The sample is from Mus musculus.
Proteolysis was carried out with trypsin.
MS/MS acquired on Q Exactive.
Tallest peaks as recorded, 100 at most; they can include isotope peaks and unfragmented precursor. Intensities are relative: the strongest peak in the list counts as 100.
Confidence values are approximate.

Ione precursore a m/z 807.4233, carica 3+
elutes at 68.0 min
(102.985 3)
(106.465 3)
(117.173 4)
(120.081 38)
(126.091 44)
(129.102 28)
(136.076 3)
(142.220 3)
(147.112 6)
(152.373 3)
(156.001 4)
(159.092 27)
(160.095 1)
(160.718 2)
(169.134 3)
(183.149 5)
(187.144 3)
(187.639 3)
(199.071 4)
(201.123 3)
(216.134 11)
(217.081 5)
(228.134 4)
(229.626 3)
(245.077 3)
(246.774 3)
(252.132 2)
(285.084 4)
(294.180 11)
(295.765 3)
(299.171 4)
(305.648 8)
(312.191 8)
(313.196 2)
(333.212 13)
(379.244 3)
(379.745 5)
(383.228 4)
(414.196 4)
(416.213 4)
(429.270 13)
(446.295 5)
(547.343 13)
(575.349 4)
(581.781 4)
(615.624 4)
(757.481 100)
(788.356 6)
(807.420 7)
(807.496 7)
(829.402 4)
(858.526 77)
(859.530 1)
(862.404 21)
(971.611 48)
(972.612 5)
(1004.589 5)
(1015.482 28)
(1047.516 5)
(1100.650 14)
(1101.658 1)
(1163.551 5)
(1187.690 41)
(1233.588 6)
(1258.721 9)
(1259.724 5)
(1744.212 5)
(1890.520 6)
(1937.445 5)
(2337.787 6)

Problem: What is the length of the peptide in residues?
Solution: Its length is 22 residues.

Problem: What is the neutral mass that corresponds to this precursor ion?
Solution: Neutral mass = 3 × (m/z − 1.00728) = 2419.248 Da.

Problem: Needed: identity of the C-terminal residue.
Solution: It is lysine (K).

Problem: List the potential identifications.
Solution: SKEAWDAGK(+42.01)FASEITPITISVK (prob. 99%)

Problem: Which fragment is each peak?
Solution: y1 at 147.112, y3 at 333.212, y4 at 446.295, y5 at 547.343, y7 at 757.481, y7(2+) at 379.244, y8 at 858.526, y9 at 971.611, y10 at 1100.650, y11 at 1187.690, y12 at 1258.721, b2 at 216.134, b4 at 416.213, b7 at 788.356, b9 at 1015.482, b10(2+) at 581.781, b11 at 1233.588, y1-18 at 129.102, y4-17 at 429.270, int SE-18 at 199.071, int IS at 201.123, int SE at 217.081, int GK(+42.01) at 228.134, int ITP-18 at 294.180, int AGK(+42.01) at 299.171, int ITP at 312.191, int DAGK(+42.01) at 414.196, imm F at 120.081, imm K(ac)-17 at 126.091, imm W at 159.092, imm W iso1 at 160.095, int ITP iso1 at 313.196, y8 iso1 at 859.530, y9 iso1 at 972.612, y10 iso1 at 1101.658, y12 iso1 at 1259.724

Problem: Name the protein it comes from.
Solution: Acetyl-CoA acetyltransferase, mitochondrial (Acat1, Q8QZT1), residues 219 to 240.

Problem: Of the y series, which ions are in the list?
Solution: y1, y3, y4, y5, y7, y8, y9, y10, y11 and y12.

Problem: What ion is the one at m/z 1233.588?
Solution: The peak at m/z 1233.588 belongs to b11, i.e. the first 11 residues (SKEAWDAGKFA), charge 1+.